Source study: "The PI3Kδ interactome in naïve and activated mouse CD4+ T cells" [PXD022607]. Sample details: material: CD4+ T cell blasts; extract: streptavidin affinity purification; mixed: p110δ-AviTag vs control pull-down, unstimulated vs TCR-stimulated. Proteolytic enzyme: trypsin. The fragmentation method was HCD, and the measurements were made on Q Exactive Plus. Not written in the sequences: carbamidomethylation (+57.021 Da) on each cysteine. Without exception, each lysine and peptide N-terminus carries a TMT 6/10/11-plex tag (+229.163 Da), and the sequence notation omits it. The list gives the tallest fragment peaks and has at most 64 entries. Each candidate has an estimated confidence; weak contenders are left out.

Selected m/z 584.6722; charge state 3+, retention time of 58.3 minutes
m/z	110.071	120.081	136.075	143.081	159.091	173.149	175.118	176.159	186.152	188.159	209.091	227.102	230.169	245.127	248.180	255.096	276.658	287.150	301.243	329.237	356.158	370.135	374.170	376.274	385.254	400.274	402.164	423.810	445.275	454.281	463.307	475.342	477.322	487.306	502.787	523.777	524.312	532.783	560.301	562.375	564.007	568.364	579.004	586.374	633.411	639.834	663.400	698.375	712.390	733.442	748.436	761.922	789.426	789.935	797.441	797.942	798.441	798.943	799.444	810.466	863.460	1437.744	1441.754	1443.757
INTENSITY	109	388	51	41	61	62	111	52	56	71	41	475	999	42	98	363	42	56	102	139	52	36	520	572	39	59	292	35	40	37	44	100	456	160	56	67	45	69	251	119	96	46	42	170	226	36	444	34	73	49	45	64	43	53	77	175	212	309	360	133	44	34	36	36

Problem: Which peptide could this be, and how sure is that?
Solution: VASVFRDDASVK
Certainty: high

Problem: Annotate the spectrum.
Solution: 120.081 = immonium F | 230.169 = tag ion | 301.243 = a1 | 329.237 = b1 | 376.274 = y1 | 400.274 = b2 | 445.275 = b6 2+ | 475.342 = y2 | 487.306 = b3 | 502.787 = b7 2+ | 560.301 = b8 2+ | 562.375 = y3 | 568.364 = b4-H2O | 586.374 = b4 | 633.411 = y4 | 712.390 = y11 2+ | 733.442 = b5 | 748.436 = y5 | 863.460 = y6